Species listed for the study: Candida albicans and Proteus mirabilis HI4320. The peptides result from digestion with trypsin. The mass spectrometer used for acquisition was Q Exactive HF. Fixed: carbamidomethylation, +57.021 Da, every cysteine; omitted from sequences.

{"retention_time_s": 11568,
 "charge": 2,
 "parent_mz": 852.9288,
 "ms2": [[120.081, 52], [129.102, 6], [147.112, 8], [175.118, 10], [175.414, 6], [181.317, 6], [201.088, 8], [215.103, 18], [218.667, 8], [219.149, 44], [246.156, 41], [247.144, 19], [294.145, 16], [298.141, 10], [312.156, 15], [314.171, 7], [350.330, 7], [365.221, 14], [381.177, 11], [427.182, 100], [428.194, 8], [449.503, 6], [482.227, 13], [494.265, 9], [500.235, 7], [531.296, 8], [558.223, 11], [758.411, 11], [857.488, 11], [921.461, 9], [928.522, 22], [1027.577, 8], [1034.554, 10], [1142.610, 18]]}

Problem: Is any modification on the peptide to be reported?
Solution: Yep: cyclisation to pyroglutamate on the N-terminus.

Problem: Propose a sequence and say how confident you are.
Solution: {"(-17.03)-QTVDMLIQDALEAFK": "99%"}

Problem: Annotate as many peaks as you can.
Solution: imm F 120.08, y1-H2O 129.10, y1 147.11, int(EA) 201.09, int(VD) 215.10, b3-H2O 294.15, b3 312.16, int(ALE) 314.17, y3 365.22, b4 427.18, y4 494.27, b5 558.22, y8 921.46, y9 1034.55

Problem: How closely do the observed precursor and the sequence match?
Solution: Since the calculated m/z is 852.9293, the error works out to -0.6 ppm.

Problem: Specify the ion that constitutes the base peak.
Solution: m/z 427.182 is identified as b4, representing the first 4 residues (QTVD), charge 1+.

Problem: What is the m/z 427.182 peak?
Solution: The peak at m/z 427.182 comes from b4, that is, the first 4 residues (QTVD), charge 1+.

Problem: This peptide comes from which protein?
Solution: Exported protein (PMI2504, B4EWX2, Proteus mirabilis), residues 52 to 66.